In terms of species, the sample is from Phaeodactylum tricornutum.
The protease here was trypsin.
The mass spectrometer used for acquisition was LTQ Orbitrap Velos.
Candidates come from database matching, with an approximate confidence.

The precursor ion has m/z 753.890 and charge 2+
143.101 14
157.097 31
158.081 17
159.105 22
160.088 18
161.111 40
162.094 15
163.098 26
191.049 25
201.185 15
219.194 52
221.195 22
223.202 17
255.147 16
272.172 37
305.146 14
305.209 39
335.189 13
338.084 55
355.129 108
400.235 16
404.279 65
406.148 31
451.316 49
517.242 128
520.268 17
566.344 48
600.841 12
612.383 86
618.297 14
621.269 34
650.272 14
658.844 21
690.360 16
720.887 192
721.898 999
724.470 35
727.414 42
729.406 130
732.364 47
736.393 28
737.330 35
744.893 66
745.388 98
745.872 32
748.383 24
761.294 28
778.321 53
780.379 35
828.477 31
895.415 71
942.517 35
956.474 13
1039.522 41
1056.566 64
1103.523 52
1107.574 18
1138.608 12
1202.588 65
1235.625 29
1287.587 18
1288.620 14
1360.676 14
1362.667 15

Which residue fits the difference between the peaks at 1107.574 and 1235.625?
Between the peaks lies a gap of 128.051, matching glutamine (Q), for which the residue mass is 128.059.

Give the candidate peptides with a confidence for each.
1. [iTRAQ8plex]-VM[Oxidation]NDDLVQPR (0.90)

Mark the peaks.
y(2)-NH3 255.147
y(2) 272.172
y(3) 400.235
b(1) 404.279
y(5) 612.383
precursor-CH4SO(2+) 721.898
y(6) 727.414
precursor-H2O(2+) 744.893
precursor-NH3(2+) 745.388
b(4) 780.379
b(5) 895.415
y(8) 956.474
y(9)-CH4SO 1039.522
y(9) 1103.523
b(7) 1107.574
b(8) 1235.625